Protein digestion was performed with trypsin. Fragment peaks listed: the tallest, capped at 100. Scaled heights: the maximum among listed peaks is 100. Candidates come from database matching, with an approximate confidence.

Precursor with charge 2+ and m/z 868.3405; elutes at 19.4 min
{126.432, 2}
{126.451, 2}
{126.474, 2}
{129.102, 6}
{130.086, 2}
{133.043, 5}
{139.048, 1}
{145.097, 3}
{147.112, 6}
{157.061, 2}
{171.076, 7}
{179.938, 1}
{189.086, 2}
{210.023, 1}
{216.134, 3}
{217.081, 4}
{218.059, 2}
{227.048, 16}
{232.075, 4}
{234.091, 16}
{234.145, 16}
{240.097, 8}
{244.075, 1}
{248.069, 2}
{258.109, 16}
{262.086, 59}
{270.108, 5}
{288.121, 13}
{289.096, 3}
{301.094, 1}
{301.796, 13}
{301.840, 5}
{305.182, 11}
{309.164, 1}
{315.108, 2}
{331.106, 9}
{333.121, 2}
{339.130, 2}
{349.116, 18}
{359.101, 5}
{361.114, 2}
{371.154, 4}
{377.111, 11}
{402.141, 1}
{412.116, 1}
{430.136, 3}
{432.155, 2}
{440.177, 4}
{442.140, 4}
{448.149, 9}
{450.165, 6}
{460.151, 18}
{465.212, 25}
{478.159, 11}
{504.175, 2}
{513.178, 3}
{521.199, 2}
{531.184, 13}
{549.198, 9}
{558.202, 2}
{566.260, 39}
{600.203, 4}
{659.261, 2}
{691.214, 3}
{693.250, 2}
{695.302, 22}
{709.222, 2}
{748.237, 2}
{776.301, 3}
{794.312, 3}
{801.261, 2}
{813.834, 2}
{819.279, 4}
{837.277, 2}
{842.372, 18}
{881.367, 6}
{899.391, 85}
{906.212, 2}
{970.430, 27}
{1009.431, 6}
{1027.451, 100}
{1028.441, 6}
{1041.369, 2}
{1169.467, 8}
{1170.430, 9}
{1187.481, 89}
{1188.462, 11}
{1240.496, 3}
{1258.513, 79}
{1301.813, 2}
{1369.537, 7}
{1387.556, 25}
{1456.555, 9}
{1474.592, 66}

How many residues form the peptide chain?
The peptide has 16 residues.

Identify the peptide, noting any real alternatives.
TC(+57.02)SEAC(+57.02)GAGFETC(+57.02)ASK 0.99

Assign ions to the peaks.
129.102 -> y1-H2O, 130.086 -> y1-NH3, 133.043 -> immonium C(cam), 147.112 -> y1, 189.086 -> int. SE-CO, 216.134 -> y2-H2O, 217.081 -> int. SE, 218.059 -> int. C(+57.02)G, 232.075 -> int. AC(+57.02), 234.091 -> a2, 234.145 -> y2, 244.075 -> b2-H2O, 248.069 -> int. C(+57.02)S, 262.086 -> b2, 270.108 -> int. SEA-H2O, 288.121 -> int. SEA, 289.096 -> int. AC(+57.02)G, 305.182 -> y3, 331.106 -> b3-H2O, 333.121 -> int. TC(+57.02)A, 349.116 -> b3, 359.101 -> int. C(+57.02)SE-H2O, 377.111 -> int. C(+57.02)SE, 448.149 -> int. C(+57.02)SEA, 450.165 -> a4, 460.151 -> b4-H2O, 465.212 -> y4, 478.159 -> b4, 521.199 -> a5, 531.184 -> b5-H2O, 549.198 -> b5, 566.260 -> y5, 691.214 -> b6-H2O, 695.302 -> y6, 709.222 -> b6, 748.237 -> b7-H2O, 819.279 -> b8-H2O, 842.372 -> y7, 899.391 -> y8, 970.430 -> y9, 1009.431 -> y10-H2O, 1027.451 -> y10, 1041.369 -> b10, 1169.467 -> y11-H2O, 1187.481 -> y11, 1258.513 -> y12, 1387.556 -> y13, 1474.592 -> y14

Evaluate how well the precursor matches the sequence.
The m/z calculates to 868.3397, so the error is +1.0 ppm.

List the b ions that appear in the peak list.
b2, b3, b4, b5, b6 and b10.

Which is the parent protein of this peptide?
Prp 4 CRoW domain-containing protein (SMACR_01663, A0A8S9A4M7), residues 65 to 80.

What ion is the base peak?
At m/z 1027.451: y10, corresponding to the last 10 residues (GAGFETCASK), charge 1+.